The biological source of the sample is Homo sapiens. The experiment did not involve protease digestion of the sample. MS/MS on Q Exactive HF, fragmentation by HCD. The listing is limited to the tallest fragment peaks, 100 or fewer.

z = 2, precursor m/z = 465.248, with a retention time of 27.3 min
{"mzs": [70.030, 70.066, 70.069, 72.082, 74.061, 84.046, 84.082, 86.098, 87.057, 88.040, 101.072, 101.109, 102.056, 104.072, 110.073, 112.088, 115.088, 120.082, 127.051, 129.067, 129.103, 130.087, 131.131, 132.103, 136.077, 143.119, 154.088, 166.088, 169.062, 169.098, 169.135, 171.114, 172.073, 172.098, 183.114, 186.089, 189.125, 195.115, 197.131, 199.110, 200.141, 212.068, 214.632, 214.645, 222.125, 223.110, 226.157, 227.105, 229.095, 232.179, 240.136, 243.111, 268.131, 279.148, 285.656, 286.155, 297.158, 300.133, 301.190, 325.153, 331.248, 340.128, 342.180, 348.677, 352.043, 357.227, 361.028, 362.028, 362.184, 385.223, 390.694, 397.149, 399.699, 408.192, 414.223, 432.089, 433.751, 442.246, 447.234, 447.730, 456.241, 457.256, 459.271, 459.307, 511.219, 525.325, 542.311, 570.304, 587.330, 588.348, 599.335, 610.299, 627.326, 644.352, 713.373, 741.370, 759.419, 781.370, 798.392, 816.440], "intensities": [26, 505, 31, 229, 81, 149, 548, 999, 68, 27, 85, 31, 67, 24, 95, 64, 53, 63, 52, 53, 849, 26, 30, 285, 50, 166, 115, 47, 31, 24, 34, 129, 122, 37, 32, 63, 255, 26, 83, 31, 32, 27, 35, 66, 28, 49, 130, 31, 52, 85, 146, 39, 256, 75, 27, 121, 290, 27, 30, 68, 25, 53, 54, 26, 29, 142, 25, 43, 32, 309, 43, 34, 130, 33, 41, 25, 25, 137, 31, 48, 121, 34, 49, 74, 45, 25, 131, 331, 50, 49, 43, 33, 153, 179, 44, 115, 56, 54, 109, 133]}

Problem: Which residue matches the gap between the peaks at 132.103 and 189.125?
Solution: Subtraction gives 57.022, which matches the residue mass of glycine (G) (57.021).

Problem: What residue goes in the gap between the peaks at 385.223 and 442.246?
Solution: Spacing 57.023 -> glycine (G), residue mass 57.021.

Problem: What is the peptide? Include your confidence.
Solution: REVGQGNGL [99%]

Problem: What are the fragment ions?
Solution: immonium V = 72.082, immonium E-18 = 84.046, immonium L/I = 86.098, immonium N = 87.057, immonium Q = 101.072, immonium E = 102.056, immonium R-17 = 112.088, y1 = 132.103, y2-18 = 171.114, y2 = 189.125, internal GNG = 229.095, internal GQG = 243.111, b5^2 = 285.656, b2 = 286.155, internal QGN = 300.133, y4-18 = 342.180, a3 = 357.227, b7-18^2 = 362.184, b3 = 385.223, b8-18^2 = 390.694, b8^2 = 399.699, b4 = 442.246, prec-18^2 = 456.241, a5 = 542.311, b5 = 570.304, a6 = 599.335, b6-17 = 610.299, b6 = 627.326, a7 = 713.373, b7 = 741.370, b8-17 = 781.370, b8 = 798.392

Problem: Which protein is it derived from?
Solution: Pleckstrin homology domain-containing family M member 1 (PLEKHM1, Q9Y4G2), residues 407 to 415.

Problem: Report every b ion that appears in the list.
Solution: b2, b3, b4, b5, b6, b7 and b8.

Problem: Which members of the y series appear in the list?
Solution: y1 and y2.